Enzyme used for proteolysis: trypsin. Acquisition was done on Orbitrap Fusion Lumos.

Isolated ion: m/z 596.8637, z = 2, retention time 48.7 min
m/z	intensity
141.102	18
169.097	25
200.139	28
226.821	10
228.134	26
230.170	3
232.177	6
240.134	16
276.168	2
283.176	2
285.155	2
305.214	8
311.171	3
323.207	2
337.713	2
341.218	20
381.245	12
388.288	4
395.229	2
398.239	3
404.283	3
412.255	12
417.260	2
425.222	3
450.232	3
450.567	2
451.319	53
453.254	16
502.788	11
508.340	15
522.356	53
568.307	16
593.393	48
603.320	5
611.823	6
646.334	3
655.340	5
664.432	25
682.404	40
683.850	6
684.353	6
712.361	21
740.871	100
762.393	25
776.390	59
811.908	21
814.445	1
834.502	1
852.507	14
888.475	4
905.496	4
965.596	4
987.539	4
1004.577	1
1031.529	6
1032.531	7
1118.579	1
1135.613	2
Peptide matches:
1) NIIAVSSGK(tmtpro), 99%
Formula: C46[13C]7H94N12[15N]2O16
Matched intensity: 28%
Cleavages seen: 6 of 8
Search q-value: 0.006
Fragment ions: 451.319 -> y1 +K(tmtpro) | 508.340 -> y2 +G | 682.404 -> y4 +SS | 852.507 -> y6 +AV | 965.596 -> y7 +I | 228.134 -> b2 +NI | 341.218 -> b3 +I | 412.255 -> b4 +A | 834.502 -> y6-H2O | 323.207 -> b3-H2O | 395.229 -> b4-NH3 | 200.139 -> a2 | 305.214 -> tag ion